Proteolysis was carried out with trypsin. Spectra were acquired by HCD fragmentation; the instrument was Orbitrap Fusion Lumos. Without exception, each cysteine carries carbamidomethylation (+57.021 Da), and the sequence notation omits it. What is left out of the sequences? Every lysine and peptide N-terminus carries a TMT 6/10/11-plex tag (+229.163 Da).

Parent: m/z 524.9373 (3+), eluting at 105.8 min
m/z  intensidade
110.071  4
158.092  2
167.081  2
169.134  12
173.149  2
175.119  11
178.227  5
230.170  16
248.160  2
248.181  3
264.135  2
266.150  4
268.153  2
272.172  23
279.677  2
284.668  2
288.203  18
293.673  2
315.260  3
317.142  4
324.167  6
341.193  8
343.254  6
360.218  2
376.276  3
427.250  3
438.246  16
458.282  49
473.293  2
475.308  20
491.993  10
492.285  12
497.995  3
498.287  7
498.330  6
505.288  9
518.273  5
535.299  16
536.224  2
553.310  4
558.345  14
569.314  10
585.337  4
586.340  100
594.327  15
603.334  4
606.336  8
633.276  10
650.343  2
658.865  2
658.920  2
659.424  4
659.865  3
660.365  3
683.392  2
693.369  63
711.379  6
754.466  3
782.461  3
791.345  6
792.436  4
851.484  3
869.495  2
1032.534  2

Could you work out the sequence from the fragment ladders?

Taking the precursor at m/z 524.9373 with its charge of 3+, we get a neutral mass of 1571.790 Da.

From a start of water plus a proton (19.018), the y ions read from the C-terminal end:
y1 175.119: +156.101 = R
y2 272.172: +97.053 = P
y? 536.224: +264.052 = a gap that this step does not resolve
y? 633.276: +97.052 = P
y? 791.345: +158.069 = perhaps A + S, or G + T (order unknown)
How far from the last y ion to MH+? 781.45 = a gap that this step does not resolve

The b ions, taken from the N-terminus, build up from a proton (1.007):
b1 343.254: +342.247 = L/I with the terminal +229.16
b2 458.282: +115.028 = D
b3 586.340: +128.058 = Q
b4 683.392: +97.052 = P
b5 782.461: +99.069 = V
b6 869.495: +87.034 = S

Between the cleavages of b 869.495 and y 633.276, by the precursor mass: 71.03 = A

Sequence with mass gaps: LDQPVSAP<gap 264.052>PR. Any L could be I.

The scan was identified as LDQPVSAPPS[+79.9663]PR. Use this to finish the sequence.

264.052: PS[+79.9663], 264.051 by calculation
Calculated mass 1571.791 Da; observed 1571.790 Da.

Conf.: almost certain
Fragment assignments: 175.119 -> y1, 272.172 -> y2, 536.224 -> y4, 633.276 -> y5, 317.142 -> y5²⁺, 791.345 -> y7, 343.254 -> b1, 458.282 -> b2, 586.340 -> b3, 683.392 -> b4, 782.461 -> b5, 869.495 -> b6, 158.092 -> y1-NH3, 341.193 -> y3-H3PO4, 438.246 -> y4-H3PO4, 535.299 -> y5-H3PO4, 268.153 -> y5-H3PO4²⁺, 606.336 -> y6-H3PO4, 693.369 -> y7-H3PO4, 792.436 -> y8-H3PO4, 569.314 -> b3-NH3, 851.484 -> b6-H2O, 315.260 -> a1, 558.345 -> a3, 754.466 -> a5, 266.150 -> APP internal, 230.170 -> whole tag